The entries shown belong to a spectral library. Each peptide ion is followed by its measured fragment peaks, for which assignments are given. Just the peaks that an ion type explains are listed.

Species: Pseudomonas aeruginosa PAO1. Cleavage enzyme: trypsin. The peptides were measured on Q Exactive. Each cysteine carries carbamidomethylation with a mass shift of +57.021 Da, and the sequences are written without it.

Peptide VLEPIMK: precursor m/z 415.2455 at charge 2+
183.149	237	internal PI-CO
185.164	999	a2
199.107	36	internal EP-CO
209.091	54	internal EP-H2O
211.144	317	internal PI
213.159	344	b2
215.139	116	internal LE-CO
227.101	32	internal EP
243.134	156	internal LE
244.649	21	y4(2+)
260.142	106	y2-H2O
278.153	708	y2
322.177	141	internal LEP-H2O
340.185	102	internal LEP
342.197	114	b3
391.237	121	y3
470.279	25	y4-H2O
471.226	48	internal EPIM
488.289	881	y4
599.321	514	y5-H2O
617.331	248	y5
730.417	347	y6
How sure: 98%